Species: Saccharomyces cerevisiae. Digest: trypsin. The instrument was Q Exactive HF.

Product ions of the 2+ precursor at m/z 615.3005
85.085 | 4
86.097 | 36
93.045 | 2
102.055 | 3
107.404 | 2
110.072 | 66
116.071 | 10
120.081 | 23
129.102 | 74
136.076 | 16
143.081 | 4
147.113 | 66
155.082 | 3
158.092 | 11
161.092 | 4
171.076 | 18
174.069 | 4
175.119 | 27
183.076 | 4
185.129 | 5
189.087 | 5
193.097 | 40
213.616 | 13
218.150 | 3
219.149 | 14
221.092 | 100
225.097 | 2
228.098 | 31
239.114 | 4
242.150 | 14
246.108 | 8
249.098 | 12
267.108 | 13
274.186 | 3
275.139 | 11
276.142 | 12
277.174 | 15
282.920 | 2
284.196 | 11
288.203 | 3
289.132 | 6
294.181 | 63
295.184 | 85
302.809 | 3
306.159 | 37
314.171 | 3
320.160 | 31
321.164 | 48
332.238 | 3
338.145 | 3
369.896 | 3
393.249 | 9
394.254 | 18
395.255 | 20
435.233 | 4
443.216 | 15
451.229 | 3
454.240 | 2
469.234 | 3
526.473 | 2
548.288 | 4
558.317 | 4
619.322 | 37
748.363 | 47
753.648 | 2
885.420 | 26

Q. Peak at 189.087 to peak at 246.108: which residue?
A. Gap of 57.021 observed, consistent with residue mass 57.021 for glycine (G).

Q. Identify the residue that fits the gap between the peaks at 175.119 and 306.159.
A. The match is methionine (M): gap 131.040, residue mass 131.040.

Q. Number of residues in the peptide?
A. It has 11 residues.

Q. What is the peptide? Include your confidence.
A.
- STGVHEALEMR: 0.99

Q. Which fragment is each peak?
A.
86.097: imm. L/I
102.055: imm. E
110.072: imm. H
158.092: y1-NH3+
161.092: a2+
171.076: b2-H2O+
175.119: y1+
189.087: b2+
228.098: b3-H2O+
246.108: b3+
289.132: y2-NH3+
306.159: y2+
314.171: internal EAL
338.145: internal HEA
443.216: y7++
451.229: internal HEAL
548.288: y4+
619.322: y5+
748.363: y6+
885.420: y7+

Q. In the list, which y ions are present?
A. y1, y2, y4, y5, y6 and y7.

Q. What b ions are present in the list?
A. b2 and b3.